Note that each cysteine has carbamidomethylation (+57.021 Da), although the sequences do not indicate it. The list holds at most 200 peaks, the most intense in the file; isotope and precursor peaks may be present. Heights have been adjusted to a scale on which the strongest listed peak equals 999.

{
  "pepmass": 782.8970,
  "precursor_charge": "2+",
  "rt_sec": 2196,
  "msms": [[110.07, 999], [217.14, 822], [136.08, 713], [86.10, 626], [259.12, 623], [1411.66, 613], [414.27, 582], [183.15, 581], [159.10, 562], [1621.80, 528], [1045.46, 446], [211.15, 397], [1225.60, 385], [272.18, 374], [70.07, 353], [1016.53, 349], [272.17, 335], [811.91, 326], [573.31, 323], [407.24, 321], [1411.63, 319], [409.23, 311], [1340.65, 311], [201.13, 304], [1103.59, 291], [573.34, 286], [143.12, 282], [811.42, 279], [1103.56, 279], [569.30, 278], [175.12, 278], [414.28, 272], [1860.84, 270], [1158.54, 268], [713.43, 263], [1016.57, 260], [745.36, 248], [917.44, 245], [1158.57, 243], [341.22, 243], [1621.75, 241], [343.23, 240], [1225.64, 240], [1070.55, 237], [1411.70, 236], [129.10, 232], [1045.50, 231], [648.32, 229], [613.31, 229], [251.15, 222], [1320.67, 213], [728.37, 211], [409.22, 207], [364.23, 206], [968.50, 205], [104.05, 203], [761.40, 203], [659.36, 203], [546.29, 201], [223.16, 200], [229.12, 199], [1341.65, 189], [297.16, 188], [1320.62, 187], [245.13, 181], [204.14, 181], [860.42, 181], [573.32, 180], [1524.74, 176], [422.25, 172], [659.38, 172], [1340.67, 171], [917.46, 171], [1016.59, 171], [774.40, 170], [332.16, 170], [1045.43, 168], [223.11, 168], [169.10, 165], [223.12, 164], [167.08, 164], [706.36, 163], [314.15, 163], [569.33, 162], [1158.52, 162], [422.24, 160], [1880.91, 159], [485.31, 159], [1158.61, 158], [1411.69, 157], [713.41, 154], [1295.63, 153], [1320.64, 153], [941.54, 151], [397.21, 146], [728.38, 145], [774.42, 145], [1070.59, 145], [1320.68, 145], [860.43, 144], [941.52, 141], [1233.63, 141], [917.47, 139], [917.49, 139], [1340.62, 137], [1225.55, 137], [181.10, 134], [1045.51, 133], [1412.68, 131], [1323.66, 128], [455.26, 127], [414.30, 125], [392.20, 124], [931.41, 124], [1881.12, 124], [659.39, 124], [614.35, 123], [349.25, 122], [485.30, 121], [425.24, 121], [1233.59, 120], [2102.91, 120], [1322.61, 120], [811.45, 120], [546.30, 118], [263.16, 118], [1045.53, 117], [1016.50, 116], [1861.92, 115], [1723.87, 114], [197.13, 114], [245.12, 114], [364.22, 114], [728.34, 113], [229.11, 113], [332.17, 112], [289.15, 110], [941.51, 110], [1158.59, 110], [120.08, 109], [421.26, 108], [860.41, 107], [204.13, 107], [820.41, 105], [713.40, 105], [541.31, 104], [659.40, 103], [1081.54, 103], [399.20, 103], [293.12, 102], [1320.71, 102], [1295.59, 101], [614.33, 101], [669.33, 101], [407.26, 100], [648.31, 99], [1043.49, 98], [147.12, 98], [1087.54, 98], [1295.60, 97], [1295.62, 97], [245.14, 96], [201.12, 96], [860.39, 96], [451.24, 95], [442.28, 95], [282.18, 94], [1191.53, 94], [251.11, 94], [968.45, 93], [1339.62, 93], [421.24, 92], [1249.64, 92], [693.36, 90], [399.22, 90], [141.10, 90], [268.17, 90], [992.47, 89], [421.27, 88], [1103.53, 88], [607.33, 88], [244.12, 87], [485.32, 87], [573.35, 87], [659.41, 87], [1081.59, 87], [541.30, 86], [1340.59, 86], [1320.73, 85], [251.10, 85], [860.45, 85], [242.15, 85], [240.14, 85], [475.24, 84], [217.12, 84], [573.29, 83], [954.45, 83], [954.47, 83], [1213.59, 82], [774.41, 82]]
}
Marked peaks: 204.14 y(2) +GK; 414.27 y(4) +PL; 485.31 y(5) +A; 614.35 y(6) +E; 713.41 y(7) +V; 941.52 y(9) +DI; 1070.59 y(10) +E; 1233.63 y(11) +Y; 1320.67 y(12) +S; 245.13 b(2) +ML; 332.16 b(3) +S; 129.10 y(1)-H2O; 314.15 b(3)-H2O; 217.14 a(2); 774.40 prec-NH3++; 70.07 immonium P; 86.10 immonium L/I; 104.05 immonium M; 136.08 immonium Y
Hits: {"MLSYEDIVEAPLGK": 0.99}
Modifications: none
Chemical formula: C70H113N15O23S
Error: -3.8 ppm
Bonds covered: 9 of 13
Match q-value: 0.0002
Observed mass: 1563.779 Da
Residues whose order the peaks leave open: M1-L2, D6-I7, P11-L12, G13-K14

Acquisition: Source species: Streptomyces globisporus. Conditions of this sample: material: mycelium; setting: rhizosphere isolate of wild medicinal plants; medium: ISP-4 broth; time: 3 days growth; extract: intracellular proteins, tryptic digest. For digestion, trypsin was used. MS used: TripleTOF 5600.